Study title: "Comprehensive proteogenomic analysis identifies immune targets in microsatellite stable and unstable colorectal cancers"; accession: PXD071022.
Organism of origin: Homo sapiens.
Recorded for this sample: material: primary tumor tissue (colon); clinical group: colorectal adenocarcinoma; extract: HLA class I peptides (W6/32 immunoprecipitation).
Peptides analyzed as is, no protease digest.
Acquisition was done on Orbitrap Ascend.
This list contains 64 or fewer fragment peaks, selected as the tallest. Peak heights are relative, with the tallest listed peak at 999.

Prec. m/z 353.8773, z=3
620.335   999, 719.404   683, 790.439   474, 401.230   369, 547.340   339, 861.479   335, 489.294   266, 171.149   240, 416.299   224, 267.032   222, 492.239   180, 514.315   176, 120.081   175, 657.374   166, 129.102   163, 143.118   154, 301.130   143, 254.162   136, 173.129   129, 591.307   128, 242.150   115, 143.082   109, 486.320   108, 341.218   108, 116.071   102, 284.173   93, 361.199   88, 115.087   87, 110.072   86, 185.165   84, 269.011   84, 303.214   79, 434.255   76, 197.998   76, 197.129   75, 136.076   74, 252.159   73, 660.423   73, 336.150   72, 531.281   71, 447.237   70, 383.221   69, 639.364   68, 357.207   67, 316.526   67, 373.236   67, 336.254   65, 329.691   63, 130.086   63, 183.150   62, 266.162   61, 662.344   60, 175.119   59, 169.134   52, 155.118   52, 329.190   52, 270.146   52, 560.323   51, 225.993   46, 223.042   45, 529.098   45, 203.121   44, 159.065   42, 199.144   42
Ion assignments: 303.214 [y2] | 489.294 [y3] | 620.335 [y4] | 719.404 [y5] | 790.439 [y6] | 861.479 [y7] | 199.144 [b2] | 341.218 [b4] | 129.102 [y1-H2O] | 130.086 [y1-NH3] | 171.149 [a2] | 242.150 [int. VAA]
Suggested sequence: VVAAVMWRK (prob. 0.99)
Modifications: none; Monoisotopic mass: 1058.6059 Da; Matched intensity: 41%; Observed mass: 1058.610 Da; Residues whose order the peaks leave open: R8-K9